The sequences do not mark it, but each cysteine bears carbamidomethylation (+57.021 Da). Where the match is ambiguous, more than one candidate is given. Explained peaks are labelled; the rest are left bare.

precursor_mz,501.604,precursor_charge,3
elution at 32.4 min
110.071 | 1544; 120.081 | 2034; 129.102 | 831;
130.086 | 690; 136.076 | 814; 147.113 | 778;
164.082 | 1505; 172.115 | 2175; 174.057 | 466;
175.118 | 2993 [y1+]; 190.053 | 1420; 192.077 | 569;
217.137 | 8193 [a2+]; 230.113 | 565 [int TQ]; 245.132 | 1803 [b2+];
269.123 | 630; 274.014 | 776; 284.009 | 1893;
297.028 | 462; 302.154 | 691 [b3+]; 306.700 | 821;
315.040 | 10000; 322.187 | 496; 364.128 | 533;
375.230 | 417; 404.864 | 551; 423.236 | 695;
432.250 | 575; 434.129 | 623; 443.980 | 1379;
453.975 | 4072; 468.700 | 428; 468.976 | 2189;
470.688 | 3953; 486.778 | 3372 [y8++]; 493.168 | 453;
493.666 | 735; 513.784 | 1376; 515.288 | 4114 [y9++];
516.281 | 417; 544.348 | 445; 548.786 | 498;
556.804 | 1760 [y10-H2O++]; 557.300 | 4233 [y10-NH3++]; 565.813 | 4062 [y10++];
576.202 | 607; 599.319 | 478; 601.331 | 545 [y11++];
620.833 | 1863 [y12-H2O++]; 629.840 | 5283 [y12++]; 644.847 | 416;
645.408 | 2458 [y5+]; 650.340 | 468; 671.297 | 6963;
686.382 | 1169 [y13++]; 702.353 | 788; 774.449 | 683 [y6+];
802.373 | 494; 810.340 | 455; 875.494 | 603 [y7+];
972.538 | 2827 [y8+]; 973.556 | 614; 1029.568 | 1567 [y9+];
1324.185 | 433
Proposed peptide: MLGATGPTETQIKR
Match probability: 99%
Not ruled out: none in contention
Mods: none; Calculated monoisotopic mass: 1501.7923 Da; Bonds covered: 10 of 13; Source protein: Protein Z-dependent protease inhibitor (SERPINA10, Q9UK55); Residues: 113-126; Taxon: Homo sapiens

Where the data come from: This one is from Homo sapiens. Fragmented using HCD.